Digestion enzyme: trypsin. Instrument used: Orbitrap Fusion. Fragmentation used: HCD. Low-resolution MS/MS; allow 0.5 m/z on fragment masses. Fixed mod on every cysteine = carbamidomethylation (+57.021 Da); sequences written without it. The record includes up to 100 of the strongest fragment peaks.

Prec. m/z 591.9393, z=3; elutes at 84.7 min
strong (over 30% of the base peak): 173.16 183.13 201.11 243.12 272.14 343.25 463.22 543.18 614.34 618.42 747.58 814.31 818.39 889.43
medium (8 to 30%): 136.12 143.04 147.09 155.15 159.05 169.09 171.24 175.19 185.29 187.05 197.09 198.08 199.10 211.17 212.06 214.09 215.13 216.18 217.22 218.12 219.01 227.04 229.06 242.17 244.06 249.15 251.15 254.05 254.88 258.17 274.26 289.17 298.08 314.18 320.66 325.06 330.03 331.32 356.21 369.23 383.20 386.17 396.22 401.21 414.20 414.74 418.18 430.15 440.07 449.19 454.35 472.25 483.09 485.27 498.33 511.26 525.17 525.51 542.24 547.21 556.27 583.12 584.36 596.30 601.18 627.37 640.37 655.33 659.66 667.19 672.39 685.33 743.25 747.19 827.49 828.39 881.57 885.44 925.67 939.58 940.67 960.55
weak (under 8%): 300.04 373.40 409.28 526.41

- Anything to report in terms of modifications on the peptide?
  No, none to report.

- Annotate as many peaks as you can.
  147.09: y1
218.12: y2
289.17: y3
418.18: y4
547.21: y5
618.42: y6
747.58: y7
818.39: y8
889.43: y9
960.55: y10
201.11: b2
272.14: b3
401.21: b4
472.25: b5
543.18: b6
685.33: b8
885.44: b10
183.13: b2-H2O
383.20: b4-H2O
596.30: b7-H2O
173.16: a2
614.34: b7 or b14(2+)
814.31: b9 or b18(2+)

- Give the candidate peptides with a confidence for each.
  AEAEAAAAEAAAEAEEAAK (0.99)

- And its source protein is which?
  Uncharacterized protein (AB1Y20_006950, A0AB34J362), residues 497 to 515.

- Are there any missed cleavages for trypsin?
  No missed cleavages.